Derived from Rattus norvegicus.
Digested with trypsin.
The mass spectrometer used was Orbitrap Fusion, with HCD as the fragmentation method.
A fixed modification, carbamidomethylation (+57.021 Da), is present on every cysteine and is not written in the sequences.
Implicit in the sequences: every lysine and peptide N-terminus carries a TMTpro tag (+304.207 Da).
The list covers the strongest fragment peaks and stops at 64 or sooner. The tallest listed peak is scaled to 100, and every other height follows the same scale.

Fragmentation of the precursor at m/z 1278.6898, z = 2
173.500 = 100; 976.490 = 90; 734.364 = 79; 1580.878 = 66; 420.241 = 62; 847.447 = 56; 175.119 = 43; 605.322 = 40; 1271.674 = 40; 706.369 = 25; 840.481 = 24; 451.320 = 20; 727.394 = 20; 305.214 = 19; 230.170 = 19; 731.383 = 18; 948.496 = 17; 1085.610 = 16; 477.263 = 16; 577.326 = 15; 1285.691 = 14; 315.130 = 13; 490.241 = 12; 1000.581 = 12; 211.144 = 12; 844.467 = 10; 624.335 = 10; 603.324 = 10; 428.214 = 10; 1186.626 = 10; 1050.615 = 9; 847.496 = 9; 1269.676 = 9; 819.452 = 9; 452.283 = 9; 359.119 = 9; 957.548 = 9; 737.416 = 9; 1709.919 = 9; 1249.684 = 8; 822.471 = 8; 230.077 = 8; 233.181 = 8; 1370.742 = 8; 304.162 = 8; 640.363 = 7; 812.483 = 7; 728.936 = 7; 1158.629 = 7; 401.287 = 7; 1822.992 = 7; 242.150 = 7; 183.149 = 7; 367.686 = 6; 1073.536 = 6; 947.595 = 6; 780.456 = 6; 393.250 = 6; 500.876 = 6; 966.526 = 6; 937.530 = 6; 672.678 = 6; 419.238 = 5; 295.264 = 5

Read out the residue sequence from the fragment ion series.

Precursor: m/z 1278.6898; charge: 2+; neutral mass: 2555.365 Da.

In the y series, reading runs from the C-terminus and begins at water plus a proton (19.018):
y1 175.119: +156.101 = R
y2 304.162: +129.043 = E
y3 490.241: +186.079 = W
y4 603.324: +113.083 = L/I
y5 731.383: +128.059 = Q
y6 844.467: +113.084 = L/I
y7 957.548: +113.081 = L/I
y8 1085.610: +128.062 = Q
y(n) 1271.674: +186.064 = a mass that would fit W, or A + D, or E + G
y(n) 1370.742: +99.068 = V
y(n) 1580.878: +210.136 = a mass that would fit L/I + P
y(n) 1709.919: +129.041 = E
y(n) 1822.992: +113.073 = L/I
Remainder from the last y ion to MH+: 733.38 = an open gap

Take a proton (1.007) as the start and read the b series from the N-terminus:
b1 420.241: +419.234 = D with the terminal +304.21
b2 477.263: +57.022 = G
b3 605.322: +128.059 = Q
b4 734.364: +129.042 = E
b5 847.447: +113.083 = L/I
b6 976.490: +129.043 = E
b7 1073.536: +97.046 = P
b8 1186.626: +113.090 = L/I
b9 1285.691: +99.065 = V

What the steps support is DGQELEPLV<gap 186.064>QLLQLWER; they leave the rest open. Mass does not tell L from I, so L stands for either.

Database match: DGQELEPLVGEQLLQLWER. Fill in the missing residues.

186.064 Da is GE, whose residues add up to 186.064.
Calculated mass 2555.356 Da; observed 2555.365 Da.

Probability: 0.99
Labelled peaks:
y1 175.119
y2 304.162
y3 490.241
y4 603.324
y5 731.383
y6 844.467
y7 957.548
y8 1085.610
y10 1271.674
y11 1370.742
y13 1580.878
y14 1709.919
y15 1822.992
b1 420.241
b2 477.263
b3 605.322
b4 734.364
b5 847.447
b6 976.490
b7 1073.536
b8 1186.626
b9 1285.691
a3 577.326
a4 706.369
a5 819.452
a6 948.496
a8 1158.629
parent-H2O^2 1269.676
internal-PL-CO 183.149
internal-PL 211.144
internal-QL 242.150
internal-GQE 315.130
internal-GQEL 428.214
internal-PLVGEQ 624.335
whole tag 305.214